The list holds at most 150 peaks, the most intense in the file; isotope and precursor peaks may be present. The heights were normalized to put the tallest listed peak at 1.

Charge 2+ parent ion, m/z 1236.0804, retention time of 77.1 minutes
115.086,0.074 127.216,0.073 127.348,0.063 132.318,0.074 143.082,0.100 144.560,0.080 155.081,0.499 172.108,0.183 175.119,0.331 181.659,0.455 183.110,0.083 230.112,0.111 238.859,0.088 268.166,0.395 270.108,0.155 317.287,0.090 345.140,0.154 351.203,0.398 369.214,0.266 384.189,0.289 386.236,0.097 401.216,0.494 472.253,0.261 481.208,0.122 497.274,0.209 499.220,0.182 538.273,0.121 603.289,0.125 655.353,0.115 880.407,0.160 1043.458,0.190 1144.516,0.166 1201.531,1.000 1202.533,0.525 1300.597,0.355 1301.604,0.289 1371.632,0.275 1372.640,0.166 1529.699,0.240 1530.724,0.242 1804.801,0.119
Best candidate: AASDPGLTQTGTAVGTYNYMAPER - confident
Chemical formula: C105H163N29O38S
Monoisotopic mass: 2470.1435 Da
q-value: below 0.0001
Observed mass: 2470.146 Da
Order not shown by the fragments: P5-G6, L7-T10, G11-T12, N18-Y19, P22-E23
Labelled peaks: 115.086 a2, 143.082 b2, 155.081 internal PG, 175.119 y1, 230.112 b3, 268.166 internal PGL, 270.108 internal DPG, 345.140 b4, 369.214 internal PGLT, 384.189 y3-17, 401.216 y3, 472.253 y4, 481.208 b6-18, 497.274 internal PGLTQ, 499.220 b6, 603.289 y5, 880.407 y7, 1043.458 y8, 1144.516 y9, 1201.531 y10, 1202.533 y10 isotope, 1300.597 y11, 1301.604 y11 isotope, 1371.632 y12, 1372.640 y12 isotope, 1529.699 y14

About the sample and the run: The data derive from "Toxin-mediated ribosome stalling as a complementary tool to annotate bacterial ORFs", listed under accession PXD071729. Taxonomy: Mycobacterium tuberculosis H37Rv. The digesting enzyme was trypsin. Spectrometer: Orbitrap Eclipse.